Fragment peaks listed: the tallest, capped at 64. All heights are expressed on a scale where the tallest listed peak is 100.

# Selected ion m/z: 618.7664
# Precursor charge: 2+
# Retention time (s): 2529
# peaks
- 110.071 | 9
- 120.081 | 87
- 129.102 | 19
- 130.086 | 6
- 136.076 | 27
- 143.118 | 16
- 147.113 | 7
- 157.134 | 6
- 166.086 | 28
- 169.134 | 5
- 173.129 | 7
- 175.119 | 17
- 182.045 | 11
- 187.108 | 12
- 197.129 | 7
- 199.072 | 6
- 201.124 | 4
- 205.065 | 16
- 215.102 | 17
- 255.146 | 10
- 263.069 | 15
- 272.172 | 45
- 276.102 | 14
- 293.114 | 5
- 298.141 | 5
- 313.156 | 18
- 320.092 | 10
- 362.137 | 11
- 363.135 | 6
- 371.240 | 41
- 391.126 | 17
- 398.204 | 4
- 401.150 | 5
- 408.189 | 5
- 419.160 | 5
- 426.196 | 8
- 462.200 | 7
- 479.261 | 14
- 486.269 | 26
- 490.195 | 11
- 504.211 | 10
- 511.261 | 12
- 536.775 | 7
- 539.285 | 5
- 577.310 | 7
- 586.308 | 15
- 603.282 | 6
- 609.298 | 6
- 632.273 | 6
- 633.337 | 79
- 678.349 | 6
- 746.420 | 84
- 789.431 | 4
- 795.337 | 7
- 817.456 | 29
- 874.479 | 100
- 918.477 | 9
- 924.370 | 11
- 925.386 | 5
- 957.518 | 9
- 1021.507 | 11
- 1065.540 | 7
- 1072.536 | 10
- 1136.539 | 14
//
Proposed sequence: MDKEQYEFF [favoured, 80%]
Neutral mass: 1235.518 Da
Labelled peaks:
120.08  immonium F
136.08  immonium Y
166.09  y1
313.16  y2
504.21  b4
632.27  b5
795.34  b6
924.37  b7

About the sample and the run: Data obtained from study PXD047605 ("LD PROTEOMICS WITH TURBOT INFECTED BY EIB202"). In terms of species, the sample is from Scophthalmus maximus. The digesting enzyme was trypsin. Instrument: Q Exactive HF, HCD.